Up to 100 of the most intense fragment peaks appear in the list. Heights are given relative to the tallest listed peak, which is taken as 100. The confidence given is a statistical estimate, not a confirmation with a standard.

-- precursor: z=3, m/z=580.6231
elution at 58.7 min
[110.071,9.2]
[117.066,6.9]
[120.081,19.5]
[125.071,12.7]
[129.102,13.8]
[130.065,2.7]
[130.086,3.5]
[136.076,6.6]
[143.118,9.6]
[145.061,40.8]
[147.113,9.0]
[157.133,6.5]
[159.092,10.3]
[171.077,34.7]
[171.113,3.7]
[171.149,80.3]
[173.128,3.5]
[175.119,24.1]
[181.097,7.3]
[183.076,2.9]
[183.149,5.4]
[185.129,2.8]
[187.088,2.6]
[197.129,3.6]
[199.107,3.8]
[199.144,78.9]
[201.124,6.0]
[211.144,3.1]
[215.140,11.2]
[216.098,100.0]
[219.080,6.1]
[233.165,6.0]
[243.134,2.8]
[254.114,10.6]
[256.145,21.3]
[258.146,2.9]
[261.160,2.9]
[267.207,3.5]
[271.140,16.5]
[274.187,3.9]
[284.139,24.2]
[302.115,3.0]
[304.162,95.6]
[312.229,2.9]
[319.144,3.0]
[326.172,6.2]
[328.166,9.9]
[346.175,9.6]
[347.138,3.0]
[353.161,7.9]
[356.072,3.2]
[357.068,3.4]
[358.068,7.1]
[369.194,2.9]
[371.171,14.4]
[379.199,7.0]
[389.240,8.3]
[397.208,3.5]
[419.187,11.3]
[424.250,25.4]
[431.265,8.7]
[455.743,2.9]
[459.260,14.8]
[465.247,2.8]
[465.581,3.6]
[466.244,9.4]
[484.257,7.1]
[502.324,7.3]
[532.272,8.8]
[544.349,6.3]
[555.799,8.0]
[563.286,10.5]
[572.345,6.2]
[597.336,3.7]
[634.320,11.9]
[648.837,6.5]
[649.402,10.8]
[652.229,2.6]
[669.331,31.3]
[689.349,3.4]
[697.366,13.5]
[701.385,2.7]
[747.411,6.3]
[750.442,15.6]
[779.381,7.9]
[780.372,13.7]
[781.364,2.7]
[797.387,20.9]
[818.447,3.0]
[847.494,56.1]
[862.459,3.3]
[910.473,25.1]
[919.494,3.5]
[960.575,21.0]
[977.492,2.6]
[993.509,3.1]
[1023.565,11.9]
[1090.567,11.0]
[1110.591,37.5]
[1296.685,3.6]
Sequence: SGAMPWSLLQHIDER (99%)
Modifications: none
Elemental formula: C76H118N22O23S
Matched intensity: 41%
Residues the ladder does not order: S1-G2
What each peak is: 110.071 Imm-H | 117.066 a2 | 145.061 b2 | 159.092 Imm-W | 175.119 y1 | 216.098 b3 | 304.162 y2 | 319.144 a4 | 347.138 b4 | 353.161 internal PWS-18 | 371.171 internal PWS | 419.187 y3 | 455.743 y7^2+ | 484.257 internal PWSL | 532.272 y4 | 555.799 y9^2+ | 597.336 internal PWSLL | 648.837 y10^2+ | 669.331 y5 | 697.366 y11^2+ | 779.381 y6-18 | 780.372 y6-17 | 797.387 y6 | 910.473 y7 | 1023.565 y8 | 1110.591 y9

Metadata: The sample comes from Homo sapiens. The fragments were produced by HCD.